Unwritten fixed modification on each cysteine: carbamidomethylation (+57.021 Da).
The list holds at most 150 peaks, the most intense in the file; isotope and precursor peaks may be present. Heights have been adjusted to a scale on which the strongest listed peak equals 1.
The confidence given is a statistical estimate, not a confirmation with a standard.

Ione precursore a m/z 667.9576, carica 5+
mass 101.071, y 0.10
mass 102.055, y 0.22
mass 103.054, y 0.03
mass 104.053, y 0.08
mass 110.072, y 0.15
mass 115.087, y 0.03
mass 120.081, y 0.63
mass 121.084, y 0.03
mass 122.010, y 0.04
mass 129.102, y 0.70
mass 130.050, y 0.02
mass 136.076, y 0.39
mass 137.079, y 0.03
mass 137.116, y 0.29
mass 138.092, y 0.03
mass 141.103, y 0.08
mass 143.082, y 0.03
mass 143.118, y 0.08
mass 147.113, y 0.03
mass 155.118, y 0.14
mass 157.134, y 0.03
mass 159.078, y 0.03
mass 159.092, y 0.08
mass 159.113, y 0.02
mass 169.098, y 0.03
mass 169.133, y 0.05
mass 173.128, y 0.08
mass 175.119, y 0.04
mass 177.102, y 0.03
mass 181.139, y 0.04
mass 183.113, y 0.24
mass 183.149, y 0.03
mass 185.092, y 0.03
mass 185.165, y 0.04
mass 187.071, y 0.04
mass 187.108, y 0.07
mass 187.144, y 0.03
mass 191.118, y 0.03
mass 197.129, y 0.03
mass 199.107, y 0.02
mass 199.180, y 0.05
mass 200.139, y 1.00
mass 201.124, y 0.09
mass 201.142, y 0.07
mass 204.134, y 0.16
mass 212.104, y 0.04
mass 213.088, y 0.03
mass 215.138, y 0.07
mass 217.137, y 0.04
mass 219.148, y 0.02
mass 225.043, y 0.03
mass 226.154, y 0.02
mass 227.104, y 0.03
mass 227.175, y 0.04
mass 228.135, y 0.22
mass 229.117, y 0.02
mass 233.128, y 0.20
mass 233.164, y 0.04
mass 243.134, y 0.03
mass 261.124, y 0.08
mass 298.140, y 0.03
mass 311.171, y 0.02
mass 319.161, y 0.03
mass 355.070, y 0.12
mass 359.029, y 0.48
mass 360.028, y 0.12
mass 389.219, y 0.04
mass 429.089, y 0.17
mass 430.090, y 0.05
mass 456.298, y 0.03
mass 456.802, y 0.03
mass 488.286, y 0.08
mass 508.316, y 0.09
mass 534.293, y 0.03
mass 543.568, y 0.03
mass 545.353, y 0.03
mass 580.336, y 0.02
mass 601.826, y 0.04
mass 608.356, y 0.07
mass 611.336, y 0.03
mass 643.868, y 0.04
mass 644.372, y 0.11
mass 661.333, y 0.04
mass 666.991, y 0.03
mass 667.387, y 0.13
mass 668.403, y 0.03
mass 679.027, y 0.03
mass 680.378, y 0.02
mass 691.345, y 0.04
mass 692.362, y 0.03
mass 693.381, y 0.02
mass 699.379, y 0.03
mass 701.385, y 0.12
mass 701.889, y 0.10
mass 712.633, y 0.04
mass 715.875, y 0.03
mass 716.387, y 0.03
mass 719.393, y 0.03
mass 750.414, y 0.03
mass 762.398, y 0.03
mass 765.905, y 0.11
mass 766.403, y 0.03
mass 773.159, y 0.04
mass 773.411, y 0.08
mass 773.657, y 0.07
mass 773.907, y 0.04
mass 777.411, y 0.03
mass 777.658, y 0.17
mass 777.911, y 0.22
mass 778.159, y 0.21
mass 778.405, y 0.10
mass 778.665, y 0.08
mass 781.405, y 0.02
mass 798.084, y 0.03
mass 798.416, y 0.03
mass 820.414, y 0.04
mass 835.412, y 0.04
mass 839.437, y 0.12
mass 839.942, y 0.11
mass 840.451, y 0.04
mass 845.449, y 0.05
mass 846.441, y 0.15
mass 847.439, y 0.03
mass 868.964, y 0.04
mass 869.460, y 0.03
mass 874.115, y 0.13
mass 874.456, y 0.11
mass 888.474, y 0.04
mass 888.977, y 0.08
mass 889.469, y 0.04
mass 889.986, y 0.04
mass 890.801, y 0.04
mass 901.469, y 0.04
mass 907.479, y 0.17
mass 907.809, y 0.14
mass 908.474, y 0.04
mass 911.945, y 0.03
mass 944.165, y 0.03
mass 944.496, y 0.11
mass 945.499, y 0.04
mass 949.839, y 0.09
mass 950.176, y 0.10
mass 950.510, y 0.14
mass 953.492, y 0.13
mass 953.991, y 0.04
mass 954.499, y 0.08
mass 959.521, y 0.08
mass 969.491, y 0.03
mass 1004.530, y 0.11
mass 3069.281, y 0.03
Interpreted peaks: [(147.113, "y1 +K"), (204.134, "y2 +G"), (319.161, "y3 +D"), (534.293, "y5 +SK"), (508.316, "y9^2+"), (608.356, "y11^2+ +AE"), (643.868, "y12^2+ +A"), (701.385, "y13^2+ +D"), (765.905, "y14^2+ +E"), (839.437, "y15^2+ +F"), (888.977, "y16^2+ +V"), (953.492, "y17^2+ +E"), (716.387, "y19^3+ +LK"), (874.115, "y23^3+"), (949.839, "y25^3+ +KV"), (228.135, "b2 +NL"), (901.469, "b23^3+"), (129.102, "y1-18"), (187.108, "y2-17"), (944.496, "y17-18^2+"), (200.139, "a2"), (389.219, "internal PYK"), (488.286, "internal PYKV"), (101.071, "immonium Q"), (102.055, "immonium E"), (120.081, "immonium F"), (136.076, "immonium Y"), (121.084, "immonium F isotope"), (137.079, "immonium Y isotope"), (201.142, "a2 isotope"), (644.372, "y12^2+ isotope"), (701.889, "y13^2+ isotope"), (766.403, "y14^2+ isotope"), (839.942, "y15^2+ isotope"), (840.451, "y15^2+ 2nd isotope"), (874.456, "y23^3+ isotope"), (950.176, "y25^3+ isotope"), (950.510, "y25^3+ 2nd isotope"), (953.991, "y17^2+ isotope"), (954.499, "y17^2+ 2nd isotope")]
Interpretation: NLPYKVTQDELKEVFEDAAEIRLVSKDGK via the M+1 peak, 0.90
PTMs: none | Molecular formula: C148H240N38O49 | Theoretical neutral mass: 3333.7456 Da | Bonds covered: 17 of 28 | Species: Homo sapiens | Order not fixed by the main ion series: N1-L2, P3-Y4, K5-V6, T7-E10, L11-K12, A19-E20, I21-L23, S25-K26

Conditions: Taxon: Homo sapiens. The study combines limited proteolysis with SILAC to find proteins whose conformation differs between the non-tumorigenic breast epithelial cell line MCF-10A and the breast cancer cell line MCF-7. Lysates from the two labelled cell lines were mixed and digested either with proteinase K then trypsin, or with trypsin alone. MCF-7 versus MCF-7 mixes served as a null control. Recorded for this sample: strain: MCF-7; material: cell lysate; method: SILAC, Q Exactive; silac pair: MCF-7 vs MCF-7 control. Digestion of the proteins employed trypsin. Frag. method: HCD.